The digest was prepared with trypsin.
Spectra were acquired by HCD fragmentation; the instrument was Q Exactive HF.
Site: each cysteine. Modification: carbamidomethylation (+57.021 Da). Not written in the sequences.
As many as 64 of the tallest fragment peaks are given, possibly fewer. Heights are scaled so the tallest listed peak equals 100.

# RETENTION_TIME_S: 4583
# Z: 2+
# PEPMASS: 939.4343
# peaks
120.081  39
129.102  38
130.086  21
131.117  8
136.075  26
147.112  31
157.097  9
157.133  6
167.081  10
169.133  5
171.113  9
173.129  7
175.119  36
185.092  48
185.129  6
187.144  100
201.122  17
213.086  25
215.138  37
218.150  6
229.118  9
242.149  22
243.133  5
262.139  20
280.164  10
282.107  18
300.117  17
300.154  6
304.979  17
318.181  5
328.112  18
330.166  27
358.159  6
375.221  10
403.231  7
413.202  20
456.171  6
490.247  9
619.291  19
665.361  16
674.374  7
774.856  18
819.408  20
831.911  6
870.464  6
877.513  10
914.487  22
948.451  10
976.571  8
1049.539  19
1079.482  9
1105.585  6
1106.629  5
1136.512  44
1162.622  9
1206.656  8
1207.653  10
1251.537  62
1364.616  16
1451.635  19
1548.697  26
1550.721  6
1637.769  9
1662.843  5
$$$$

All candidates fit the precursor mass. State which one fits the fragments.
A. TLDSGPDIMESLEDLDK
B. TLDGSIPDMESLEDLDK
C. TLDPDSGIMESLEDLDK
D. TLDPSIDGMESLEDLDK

Answer: D
Matches (b and y ions) = 12 for A, 12 for B, 13 for C and 16 for D.

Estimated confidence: 0.99
Marked peaks:
147.11	y1+
262.14	y2+
375.22	y3+
490.25	y4+
619.29	y5+
819.41	y7+
948.45	y8+
1079.48	y9+
1136.51	y10+
1251.54	y11+
1364.62	y12+
1451.64	y13+
1548.70	y14+
774.86	y14++
215.14	b2+
330.17	b3+
129.10	y1-H2O+
130.09	y1-NH3+
187.14	a2+
157.10	int. PS-CO
167.08	int. PS-H2O
173.13	int. SI-CO
185.09	int. PS
201.12	int. SI
213.09	int. DP
229.12	int. LD
243.13	int. LE
282.11	int. DPS-H2O
300.12	int. DPS
358.16	int. LED
413.20	int. LDPS